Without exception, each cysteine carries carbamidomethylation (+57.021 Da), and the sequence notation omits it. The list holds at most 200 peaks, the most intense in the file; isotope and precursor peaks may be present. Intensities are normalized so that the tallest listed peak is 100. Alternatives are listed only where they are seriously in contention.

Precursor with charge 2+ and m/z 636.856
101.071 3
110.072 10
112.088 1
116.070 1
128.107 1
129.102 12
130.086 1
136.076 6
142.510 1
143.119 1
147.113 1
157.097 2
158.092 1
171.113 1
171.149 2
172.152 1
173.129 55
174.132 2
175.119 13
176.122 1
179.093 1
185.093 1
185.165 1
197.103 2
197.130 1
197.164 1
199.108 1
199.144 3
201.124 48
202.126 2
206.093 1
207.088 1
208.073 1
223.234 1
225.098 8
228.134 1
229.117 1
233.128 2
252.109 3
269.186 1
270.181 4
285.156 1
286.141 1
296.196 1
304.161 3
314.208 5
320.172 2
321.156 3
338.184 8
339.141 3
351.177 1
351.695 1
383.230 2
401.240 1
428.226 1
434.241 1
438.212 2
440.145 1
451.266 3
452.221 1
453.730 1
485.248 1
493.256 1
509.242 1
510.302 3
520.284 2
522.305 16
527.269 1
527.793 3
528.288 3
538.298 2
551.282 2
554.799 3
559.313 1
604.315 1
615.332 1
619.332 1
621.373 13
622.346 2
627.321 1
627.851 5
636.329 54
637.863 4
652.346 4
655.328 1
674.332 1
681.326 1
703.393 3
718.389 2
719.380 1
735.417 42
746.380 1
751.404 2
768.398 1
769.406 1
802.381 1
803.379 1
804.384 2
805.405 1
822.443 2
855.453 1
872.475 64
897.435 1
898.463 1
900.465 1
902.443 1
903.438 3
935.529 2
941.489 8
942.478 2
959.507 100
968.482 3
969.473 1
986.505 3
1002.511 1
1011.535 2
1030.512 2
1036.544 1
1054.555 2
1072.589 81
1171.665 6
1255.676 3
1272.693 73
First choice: TVISHNVAIYR, 99%
Chemical formula: C57H93N17O16
Measured neutral mass: 1271.697 Da
Residues the ladder does not order: none
Matched peaks:
- imm(H), 110.072
- imm(R-NH3), 112.088
- imm(Y), 136.076
- int VA-CO, 143.119
- y1-NH3+, 158.092
- int VA, 171.113
- a2+, 173.129
- a2+ 13C, 174.132
- y1+, 175.119
- y1+ 13C, 176.122
- int SH-CO, 197.103
- b2+, 201.124
- b2+ 13C, 202.126
- int SH-H2O, 207.088
- int SH, 225.098
- int HN, 252.109
- int NVA, 285.156
- b3-H2O+, 296.196
- b3+, 314.208
- y2-H2O+, 320.172
- y2-NH3+, 321.156
- y2+, 338.184
- int SHN, 339.141
- int HNV, 351.177
- b4-H2O+, 383.230
- b4+, 401.240
- y7-NH3++, 428.226
- y3-NH3+, 434.241
- int SHNV, 438.212
- y3+, 451.266
- a5+, 510.302
- b5-H2O+, 520.284
- y4+, 522.305
- y9-H2O++, 527.793
- y9-NH3++, 528.288
- b5+, 538.298
- y5+, 621.373
- parent-H2O++, 627.851
- b6+, 652.346
- y6-NH3+, 718.389
- y6+, 735.417
- b7+, 751.404
- b8+, 822.443
- y7-NH3+, 855.453
- y7+, 872.475
- b9+, 935.529
- y8-H2O+, 941.489
- y8-NH3+, 942.478
- y8+, 959.507
- y9+, 1072.589
- y10+, 1171.665

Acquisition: The analysed material came from Sordaria macrospora. Sample details: material: mycelium; medium: biomalt maize medium (BMM), liquid; time: 3 days growth; extract: anti-TagRFP-T pulldown, in-gel tryptic digest. The proteins underwent trypsin digestion. Instrument = Q Exactive HF. Where isotope peaks gave a fragment's charge, it was converted to its singly charged m/z.